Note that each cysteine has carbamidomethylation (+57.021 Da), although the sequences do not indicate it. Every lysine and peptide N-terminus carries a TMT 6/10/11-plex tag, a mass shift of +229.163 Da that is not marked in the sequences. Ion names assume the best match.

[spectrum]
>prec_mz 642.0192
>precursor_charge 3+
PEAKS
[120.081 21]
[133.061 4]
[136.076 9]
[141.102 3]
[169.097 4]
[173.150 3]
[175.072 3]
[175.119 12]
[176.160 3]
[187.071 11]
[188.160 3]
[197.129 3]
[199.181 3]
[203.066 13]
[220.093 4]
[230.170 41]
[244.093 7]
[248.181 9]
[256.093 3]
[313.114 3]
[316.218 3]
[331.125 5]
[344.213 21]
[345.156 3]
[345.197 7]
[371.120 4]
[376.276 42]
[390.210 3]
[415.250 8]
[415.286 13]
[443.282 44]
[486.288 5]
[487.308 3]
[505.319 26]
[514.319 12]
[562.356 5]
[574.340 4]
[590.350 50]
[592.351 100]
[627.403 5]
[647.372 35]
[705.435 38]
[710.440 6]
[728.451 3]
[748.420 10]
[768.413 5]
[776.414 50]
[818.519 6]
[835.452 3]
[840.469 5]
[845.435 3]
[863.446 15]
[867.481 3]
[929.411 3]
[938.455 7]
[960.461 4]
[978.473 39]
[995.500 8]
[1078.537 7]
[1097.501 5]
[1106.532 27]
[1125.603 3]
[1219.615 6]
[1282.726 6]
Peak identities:
* 120.081 = imm(F)
* 175.072 = internal SD-CO
* 187.071 = internal GE
* 203.066 = internal SD
* 230.170 = cleaved tag
* 244.093 = internal DQ
* 313.114 = internal SDQ-H2O
* 316.218 = a1
* 331.125 = internal SDQ
* 344.213 = b1
* 376.276 = y1
* 415.286 = a2
* 443.282 = b2
* 487.308 = y2-H2O
* 505.319 = y2
* 562.356 = a3
* 574.340 = y3-H2O
* 590.350 = b3
* 592.351 = y3
* 647.372 = b4
* 705.435 = y4
* 748.420 = a5
* 776.414 = b5
* 818.519 = y5
* 835.452 = a6
* 845.435 = b6-H2O
* 863.446 = b6
* 960.461 = b7-H2O
* 978.473 = b7
* 1078.537 = a8
* 1106.532 = b8
* 1219.615 = b9
Best candidate: NVFGESDQLISEK
Confidence in the match: 99%
Also possible: nothing close
PTMs: only the fixed ones
Elemental formula: C79[13C]8H140N18[15N]2O28
Calculated monoisotopic mass: 1923.0355 Da
Error: +0.1 ppm
Backbone bonds with an ion: 12 of 12
Measured neutral mass: 1923.036 Da

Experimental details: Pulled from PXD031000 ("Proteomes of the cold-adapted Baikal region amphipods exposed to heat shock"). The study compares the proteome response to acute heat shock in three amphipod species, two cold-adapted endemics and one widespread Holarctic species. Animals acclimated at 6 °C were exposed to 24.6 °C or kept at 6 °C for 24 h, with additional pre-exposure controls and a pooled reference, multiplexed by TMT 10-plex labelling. Experimental condition: organism: Eulimnogammarus verrucosus; material: whole body; mixed conditions: heat shock (24.6 °C, 24 h), control 6 °C before and after exposition, pooled reference. Protein cleavage by trypsin. The spectra were recorded on Q Exactive. The software merged each recognised isotope cluster into one peak at charge 1.